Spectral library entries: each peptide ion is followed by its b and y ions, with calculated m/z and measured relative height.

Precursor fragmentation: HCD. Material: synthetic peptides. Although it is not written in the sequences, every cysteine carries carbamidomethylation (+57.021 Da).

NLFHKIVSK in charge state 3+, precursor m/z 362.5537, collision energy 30
147.113 679 y_1
228.134 120 b_2
234.145 999 y_2
287.700 50 y_5 2+
333.213 619 y_3
356.229 919 y_6 2+
375.203 20 b_3
429.763 829 y_7 2+
446.297 340 y_4
486.305 170 y_8 2+
512.262 20 b_4
574.392 569 y_5
711.451 240 y_6
858.520 60 y_7

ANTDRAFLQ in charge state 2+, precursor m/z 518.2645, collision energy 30
147.076 999 y_1
186.087 190 b_2
260.160 300 y_2
287.135 30 b_3
388.688 10 b_7 2+
407.229 10 y_3
558.263 40 b_5
629.300 80 b_6
634.367 40 y_5
749.394 140 y_6
776.369 450 b_7
850.442 370 y_7
889.453 569 b_8
964.485 30 y_8

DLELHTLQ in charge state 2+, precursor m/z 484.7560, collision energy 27
147.076 646 y_1
229.118 548 b_2
260.160 39 y_2
358.161 137 b_3
361.208 39 y_3
427.243 59 y_7 2+
498.267 176 y_4
608.304 59 b_5
611.351 313 y_5
709.352 157 b_6
740.394 999 y_6
822.436 215 b_7

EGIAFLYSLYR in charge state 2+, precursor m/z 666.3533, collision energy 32
175.119 130 y_1
187.071 360 b_2
300.155 300 b_3
338.182 80 y_2
371.193 80 b_4
451.266 70 y_3
518.261 50 b_5
538.298 370 y_4
701.362 999 y_5
814.446 959 y_6
961.514 919 y_7
1032.551 929 y_8
1145.635 30 y_9
1202.657 20 y_10